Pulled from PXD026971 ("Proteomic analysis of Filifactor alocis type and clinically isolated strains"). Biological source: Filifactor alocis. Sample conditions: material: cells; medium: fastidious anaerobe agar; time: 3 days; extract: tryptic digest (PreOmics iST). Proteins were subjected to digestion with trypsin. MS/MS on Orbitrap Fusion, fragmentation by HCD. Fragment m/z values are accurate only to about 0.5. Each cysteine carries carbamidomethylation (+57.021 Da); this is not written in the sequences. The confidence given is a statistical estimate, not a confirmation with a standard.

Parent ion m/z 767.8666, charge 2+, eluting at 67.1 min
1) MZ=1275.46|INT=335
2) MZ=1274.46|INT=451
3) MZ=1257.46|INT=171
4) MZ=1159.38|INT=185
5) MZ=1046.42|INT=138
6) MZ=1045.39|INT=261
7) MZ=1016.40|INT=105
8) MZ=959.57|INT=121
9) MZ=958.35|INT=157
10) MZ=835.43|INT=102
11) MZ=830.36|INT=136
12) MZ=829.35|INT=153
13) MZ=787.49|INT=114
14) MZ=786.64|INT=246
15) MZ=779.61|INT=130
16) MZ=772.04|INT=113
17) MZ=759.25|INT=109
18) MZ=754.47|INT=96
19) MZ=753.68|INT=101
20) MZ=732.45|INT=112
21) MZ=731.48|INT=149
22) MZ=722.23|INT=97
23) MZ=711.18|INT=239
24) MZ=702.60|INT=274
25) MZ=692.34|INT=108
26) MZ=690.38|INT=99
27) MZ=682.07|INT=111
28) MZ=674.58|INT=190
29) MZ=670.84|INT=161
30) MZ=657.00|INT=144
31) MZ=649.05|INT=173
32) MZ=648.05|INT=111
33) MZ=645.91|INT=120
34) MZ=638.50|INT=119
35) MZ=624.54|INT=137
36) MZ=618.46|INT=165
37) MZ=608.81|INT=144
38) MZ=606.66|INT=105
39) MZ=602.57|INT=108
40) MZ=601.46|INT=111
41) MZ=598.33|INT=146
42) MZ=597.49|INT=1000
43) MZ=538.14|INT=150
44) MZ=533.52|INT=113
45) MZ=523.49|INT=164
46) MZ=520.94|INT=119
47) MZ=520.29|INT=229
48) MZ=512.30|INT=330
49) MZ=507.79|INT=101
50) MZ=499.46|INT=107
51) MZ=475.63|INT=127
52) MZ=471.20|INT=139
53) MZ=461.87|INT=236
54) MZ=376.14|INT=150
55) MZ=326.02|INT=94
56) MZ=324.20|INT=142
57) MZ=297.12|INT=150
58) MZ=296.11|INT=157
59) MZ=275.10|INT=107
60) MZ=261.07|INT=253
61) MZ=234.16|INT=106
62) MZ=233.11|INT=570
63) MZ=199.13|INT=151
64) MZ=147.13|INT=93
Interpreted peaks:
  147.13 y1 +K
  275.10 y2 +K
  829.35 y6
  958.35 y7 +E
  1045.39 y8 +S
  1159.38 y9 +N
  1274.46 y10 +D
  711.18 y11 2+ +F
  261.07 b2 +IF
  376.14 b3 +D
  1257.46 y10-NH3
  233.11 a2
  1046.42 y8 13C
  1275.46 y10 13C
Plausible peptides:
1. IFDNSEFMEFKK	almost certain
PTMs: none; Formula: C71H103N15O21S; Precursor error: +0.8 ppm; Intensity explained: 29%; Bonds covered: 8 of 11; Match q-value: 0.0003; From protein: Glutaconyl-CoA decarboxylase subunit alpha (gcdA, D6GTN3); Species: Filifactor alocis; Measured neutral mass: 1533.719 Da